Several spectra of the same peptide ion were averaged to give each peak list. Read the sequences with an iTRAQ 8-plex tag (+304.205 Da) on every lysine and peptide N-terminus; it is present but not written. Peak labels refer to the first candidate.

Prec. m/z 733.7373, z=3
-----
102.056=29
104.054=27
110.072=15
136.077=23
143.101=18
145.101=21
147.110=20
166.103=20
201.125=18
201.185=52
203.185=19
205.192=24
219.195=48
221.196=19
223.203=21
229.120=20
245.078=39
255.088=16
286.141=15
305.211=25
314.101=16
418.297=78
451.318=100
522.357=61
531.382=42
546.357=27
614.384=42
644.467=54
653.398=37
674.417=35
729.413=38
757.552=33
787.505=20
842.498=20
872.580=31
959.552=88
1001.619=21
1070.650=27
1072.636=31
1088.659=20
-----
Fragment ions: 102.056: Imm-E | 104.054: Imm-M | 286.141: LGD internal | 305.211: tag ion | 418.297: b1 | 451.318: y1 | 522.357: y2 | 546.357: b2 | 653.398: y3 | 674.417: b3 | 787.505: b4 | 959.552: b6 | 1072.636: b7
Likeliest peptide: LQQLGDIVDEMMAK
Estimated confidence: high
Molecular formula: C81[13C]14H163N23[15N]2O29S2
Bond coverage: 9 of 13
Species: Escherichia coli

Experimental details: Sample species: Escherichia coli. MS/MS fragmentation: HCD.